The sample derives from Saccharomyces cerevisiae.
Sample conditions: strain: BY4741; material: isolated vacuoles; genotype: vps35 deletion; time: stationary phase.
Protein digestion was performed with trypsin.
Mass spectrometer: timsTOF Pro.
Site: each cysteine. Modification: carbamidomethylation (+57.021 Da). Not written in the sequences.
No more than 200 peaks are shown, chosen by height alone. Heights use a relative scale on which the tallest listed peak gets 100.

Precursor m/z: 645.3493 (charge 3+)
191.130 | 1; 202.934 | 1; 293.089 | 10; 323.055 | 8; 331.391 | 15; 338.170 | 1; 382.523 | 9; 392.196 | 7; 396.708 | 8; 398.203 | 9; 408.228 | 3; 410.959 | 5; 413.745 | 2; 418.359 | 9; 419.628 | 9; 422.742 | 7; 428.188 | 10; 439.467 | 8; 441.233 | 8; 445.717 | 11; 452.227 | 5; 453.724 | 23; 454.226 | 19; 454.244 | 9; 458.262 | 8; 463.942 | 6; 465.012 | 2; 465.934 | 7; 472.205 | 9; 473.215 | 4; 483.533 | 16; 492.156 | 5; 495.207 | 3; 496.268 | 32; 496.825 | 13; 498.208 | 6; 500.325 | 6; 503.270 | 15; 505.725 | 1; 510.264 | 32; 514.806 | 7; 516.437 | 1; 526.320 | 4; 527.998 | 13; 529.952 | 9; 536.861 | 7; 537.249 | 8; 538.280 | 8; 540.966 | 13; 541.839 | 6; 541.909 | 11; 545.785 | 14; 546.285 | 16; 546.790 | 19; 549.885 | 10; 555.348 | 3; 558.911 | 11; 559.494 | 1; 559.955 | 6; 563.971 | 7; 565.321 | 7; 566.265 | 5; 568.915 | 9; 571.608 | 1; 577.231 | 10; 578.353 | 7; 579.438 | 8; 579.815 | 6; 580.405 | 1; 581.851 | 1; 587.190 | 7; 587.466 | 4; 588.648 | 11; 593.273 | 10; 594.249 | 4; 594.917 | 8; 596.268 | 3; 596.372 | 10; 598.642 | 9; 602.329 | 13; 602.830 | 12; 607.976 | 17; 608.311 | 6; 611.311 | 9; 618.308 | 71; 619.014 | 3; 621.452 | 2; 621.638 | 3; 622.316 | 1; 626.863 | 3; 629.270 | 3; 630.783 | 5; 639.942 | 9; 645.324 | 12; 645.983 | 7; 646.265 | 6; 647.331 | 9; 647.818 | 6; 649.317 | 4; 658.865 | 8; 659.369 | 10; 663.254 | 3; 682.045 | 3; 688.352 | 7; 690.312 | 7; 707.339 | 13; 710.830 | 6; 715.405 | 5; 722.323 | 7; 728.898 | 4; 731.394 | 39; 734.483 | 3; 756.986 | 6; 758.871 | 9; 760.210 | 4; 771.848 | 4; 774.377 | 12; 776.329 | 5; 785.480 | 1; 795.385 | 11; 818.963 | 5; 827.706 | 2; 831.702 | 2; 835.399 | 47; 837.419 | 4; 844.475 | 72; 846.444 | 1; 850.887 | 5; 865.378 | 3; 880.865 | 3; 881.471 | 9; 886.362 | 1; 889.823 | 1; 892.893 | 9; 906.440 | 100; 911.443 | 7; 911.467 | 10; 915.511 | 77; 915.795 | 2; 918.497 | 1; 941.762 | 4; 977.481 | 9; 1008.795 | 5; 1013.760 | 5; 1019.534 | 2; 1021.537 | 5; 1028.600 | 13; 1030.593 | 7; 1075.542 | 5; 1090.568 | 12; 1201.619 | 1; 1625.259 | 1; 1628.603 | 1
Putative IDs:
1. NDNHIIQAIALLDQLDK (prob. 0.90)
Mods: none; Elemental formula: C84H140N24O28; Theoretical neutral mass: 1933.0269 Da; Precursor error: -0.4 ppm; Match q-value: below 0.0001; Order not fixed by the main ion series: N1-I6, D13-K17
Peak identities:
mz,ion
413.745,y(7)-H2O++
422.742,y(7)++
453.724,b(8)++
454.226,b(8)++ iso1
458.262,y(8)++
472.205,int(DQLD)
510.264,b(9)++
514.806,y(9)++
545.785,b(10)++
546.285,b(10)++ iso1
546.790,b(10)++ iso2
577.231,b(5)-NH3
602.329,b(11)++
602.830,b(11)++ iso1
618.308,y(5)
658.865,b(12)++
659.369,b(12)++ iso1
690.312,b(6)-NH3
707.339,b(6)
731.394,y(6)
835.399,b(7)
844.475,y(7)
906.440,b(8)
915.511,y(8)
1019.534,b(9)
1028.600,y(9)
1090.568,b(10)